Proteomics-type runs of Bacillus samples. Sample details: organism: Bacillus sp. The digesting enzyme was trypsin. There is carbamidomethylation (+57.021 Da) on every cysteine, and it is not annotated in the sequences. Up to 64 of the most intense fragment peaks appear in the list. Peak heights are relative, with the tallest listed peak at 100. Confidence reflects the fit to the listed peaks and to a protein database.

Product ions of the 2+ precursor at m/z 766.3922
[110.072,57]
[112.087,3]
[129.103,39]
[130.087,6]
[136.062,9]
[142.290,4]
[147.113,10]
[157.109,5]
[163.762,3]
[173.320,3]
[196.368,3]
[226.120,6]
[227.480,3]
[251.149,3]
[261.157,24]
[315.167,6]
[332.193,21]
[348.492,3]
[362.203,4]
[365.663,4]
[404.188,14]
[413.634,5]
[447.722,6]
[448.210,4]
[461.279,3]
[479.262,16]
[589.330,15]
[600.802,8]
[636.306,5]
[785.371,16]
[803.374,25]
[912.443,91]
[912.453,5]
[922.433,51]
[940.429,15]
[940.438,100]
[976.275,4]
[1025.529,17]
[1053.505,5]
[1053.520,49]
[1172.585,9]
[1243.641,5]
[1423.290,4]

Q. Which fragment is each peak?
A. 147.113 = y1 +K, 261.157 = y2 +N, 332.193 = y3 +A, 479.262 = y4 +F, 803.374 = b7, 940.438 = b8 +H, 1053.520 = b9 +L, 600.802 = b10^2+ +F, 636.306 = b11^2+ +A, 129.103 = y1-H2O, 130.087 = y1-NH3, 315.167 = y3-NH3, 785.371 = b7-H2O, 922.433 = b8-H2O, 912.443 = a8, 1025.529 = a9, 251.149 = HL internal, 110.072 = immonium H, 112.087 = immonium R-NH3

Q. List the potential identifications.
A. RSHAYTSHLFANK
How sure: 98%

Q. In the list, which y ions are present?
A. y1, y2, y3 and y4.

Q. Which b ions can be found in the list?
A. b7, b8, b9, b10 and b11.

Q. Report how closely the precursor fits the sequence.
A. Using the theoretical m/z of 766.3919, one obtains an error of +0.4 ppm.